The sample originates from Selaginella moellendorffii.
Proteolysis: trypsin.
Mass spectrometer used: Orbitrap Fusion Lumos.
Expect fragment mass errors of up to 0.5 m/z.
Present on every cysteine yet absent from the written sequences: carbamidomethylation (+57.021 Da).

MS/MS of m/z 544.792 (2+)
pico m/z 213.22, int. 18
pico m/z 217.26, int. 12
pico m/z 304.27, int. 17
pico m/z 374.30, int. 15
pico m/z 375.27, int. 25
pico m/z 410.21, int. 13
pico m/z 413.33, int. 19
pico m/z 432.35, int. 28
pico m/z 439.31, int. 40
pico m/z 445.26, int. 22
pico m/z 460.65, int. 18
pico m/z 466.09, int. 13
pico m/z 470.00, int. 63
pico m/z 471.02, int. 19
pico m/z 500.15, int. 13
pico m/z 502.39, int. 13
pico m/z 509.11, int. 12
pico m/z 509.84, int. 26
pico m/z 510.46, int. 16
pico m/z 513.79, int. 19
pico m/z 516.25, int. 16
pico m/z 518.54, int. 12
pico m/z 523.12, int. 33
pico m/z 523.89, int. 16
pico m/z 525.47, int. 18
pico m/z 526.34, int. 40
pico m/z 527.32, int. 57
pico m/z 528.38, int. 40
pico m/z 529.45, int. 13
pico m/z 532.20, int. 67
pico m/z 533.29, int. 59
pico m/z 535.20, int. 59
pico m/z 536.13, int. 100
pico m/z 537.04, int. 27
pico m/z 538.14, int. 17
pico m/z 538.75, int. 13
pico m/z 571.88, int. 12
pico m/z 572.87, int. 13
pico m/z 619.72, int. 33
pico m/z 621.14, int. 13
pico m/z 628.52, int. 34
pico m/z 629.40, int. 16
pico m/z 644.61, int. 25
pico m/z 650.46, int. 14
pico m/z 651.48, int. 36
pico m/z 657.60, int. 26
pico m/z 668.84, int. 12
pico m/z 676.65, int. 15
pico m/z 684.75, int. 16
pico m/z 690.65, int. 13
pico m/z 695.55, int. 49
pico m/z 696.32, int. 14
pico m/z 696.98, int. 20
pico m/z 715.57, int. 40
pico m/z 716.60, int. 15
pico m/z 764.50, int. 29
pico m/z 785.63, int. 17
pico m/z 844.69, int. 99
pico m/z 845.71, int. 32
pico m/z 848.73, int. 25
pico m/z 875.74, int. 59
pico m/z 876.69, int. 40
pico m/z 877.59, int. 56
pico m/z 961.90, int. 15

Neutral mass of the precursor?
Computed: 1087.569 Da. Method: (m/z − 1.00728) × 2.

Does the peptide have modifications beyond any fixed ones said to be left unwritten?
No, none.

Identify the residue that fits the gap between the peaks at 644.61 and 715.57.
That is a gap of 70.96, so it matches alanine (A) (residue mass 71.04).

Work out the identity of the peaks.
217.26  a2
304.27  y2
374.30  b3
432.35  y3
445.26  b4
536.13  parent-H2O^2+
644.61  y5
657.60  b6
715.57  y6
716.60  y6 iso1
785.63  b7
844.69  y7
845.71  y7 iso1

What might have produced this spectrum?
MLEAVIQER (fairly confident)

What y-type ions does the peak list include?
y2, y3, y5, y6 and y7.